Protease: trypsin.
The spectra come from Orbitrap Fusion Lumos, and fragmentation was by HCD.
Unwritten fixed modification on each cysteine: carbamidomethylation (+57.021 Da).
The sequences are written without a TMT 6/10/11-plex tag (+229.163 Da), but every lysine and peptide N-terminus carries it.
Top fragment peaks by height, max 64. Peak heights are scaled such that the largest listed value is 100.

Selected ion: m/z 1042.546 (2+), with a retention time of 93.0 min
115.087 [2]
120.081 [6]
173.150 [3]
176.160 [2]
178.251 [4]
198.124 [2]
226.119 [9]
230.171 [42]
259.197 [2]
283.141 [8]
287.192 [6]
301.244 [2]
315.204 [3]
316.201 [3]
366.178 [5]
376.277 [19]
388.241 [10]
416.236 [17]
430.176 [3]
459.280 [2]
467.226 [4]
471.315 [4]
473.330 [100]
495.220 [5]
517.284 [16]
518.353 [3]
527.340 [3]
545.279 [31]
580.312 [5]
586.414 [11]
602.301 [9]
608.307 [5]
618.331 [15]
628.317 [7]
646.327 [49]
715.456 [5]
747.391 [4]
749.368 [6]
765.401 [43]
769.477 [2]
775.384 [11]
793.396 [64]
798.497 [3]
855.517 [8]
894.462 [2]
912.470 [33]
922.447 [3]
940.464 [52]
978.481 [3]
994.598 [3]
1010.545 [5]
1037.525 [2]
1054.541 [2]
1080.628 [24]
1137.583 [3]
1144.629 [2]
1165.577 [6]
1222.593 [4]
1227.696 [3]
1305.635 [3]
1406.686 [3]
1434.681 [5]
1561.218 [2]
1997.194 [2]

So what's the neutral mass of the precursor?
With 1.00728 as the proton mass, (m/z − 1.00728) × 2 = 2083.077 Da.

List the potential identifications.
GEETFFPQGM[+15.9949]ELPK
Est. probability: 0.99
Close rivals: none

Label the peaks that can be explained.
376.277 y1
473.330 y2
586.414 y3
715.456 y4
1144.629 y8
287.192 b1
416.236 b2
545.279 b3
646.327 b4
793.396 b5
940.464 b6
1037.525 b7
1165.577 b8
1222.593 b9
798.497 y5-CH4SO
855.517 y6-CH4SO
1080.628 y8-CH4SO
1227.696 y9-CH4SO
628.317 b4-H2O
775.384 b5-H2O
922.447 b6-H2O
1305.635 b10-CH4SO
1434.681 b11-CH4SO
259.197 a1
388.241 a2
517.284 a3
618.331 a4
765.401 a5
912.470 a6
1137.583 a8
1010.545 prec-CH4SO++
198.124 int. PQ-CO
226.119 int. PQ
283.141 int. PQG
430.176 int. PQGM[+15.9949]
120.081 immonium F
230.171 tag ion

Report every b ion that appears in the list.
b1, b2, b3, b4, b5, b6, b7, b8 and b9.

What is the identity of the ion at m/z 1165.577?
The identity of the m/z 1165.577 peak is b8: the first 8 residues (GEETFFPQ), charge 1+.